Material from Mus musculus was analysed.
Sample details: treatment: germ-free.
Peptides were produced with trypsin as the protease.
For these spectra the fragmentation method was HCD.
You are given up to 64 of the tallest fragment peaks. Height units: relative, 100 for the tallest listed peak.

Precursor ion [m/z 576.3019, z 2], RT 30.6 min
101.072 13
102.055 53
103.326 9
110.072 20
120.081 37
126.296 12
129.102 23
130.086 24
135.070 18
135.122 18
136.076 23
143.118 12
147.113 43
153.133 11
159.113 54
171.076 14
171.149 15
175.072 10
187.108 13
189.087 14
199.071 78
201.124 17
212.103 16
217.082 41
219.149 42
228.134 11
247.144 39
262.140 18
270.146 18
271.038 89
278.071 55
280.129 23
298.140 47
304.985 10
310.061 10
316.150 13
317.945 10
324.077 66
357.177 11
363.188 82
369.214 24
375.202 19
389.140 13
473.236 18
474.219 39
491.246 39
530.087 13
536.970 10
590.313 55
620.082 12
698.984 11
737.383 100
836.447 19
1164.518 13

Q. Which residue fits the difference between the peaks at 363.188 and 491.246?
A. That is a gap of 128.058, so it matches glutamine (Q) (residue mass 128.059).

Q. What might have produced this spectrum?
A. ESVVFVQTDK (prob. 99%)

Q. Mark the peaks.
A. 101.072: immonium Q, 102.055: a1, 120.081: immonium F, 129.102: y1-H2O, 130.086: y1-NH3, 147.113: y1, 159.113: int(SV-CO), 187.108: int(SV), 189.087: a2, 199.071: b2-H2O, 217.082: b2, 219.149: int(VF-CO), 228.134: int(VQ), 247.144: int(VF), 262.140: y2, 298.140: b3-H2O, 316.150: b3, 363.188: y3, 375.202: int(FVQ), 473.236: y4-H2O, 474.219: y4-NH3, 491.246: y4, 590.313: y5, 737.383: y6, 836.447: y7

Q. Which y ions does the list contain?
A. y1, y2, y3, y4, y5, y6 and y7.

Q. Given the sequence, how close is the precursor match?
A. That is an error of +1.9 ppm, since the calculated m/z is 576.3008.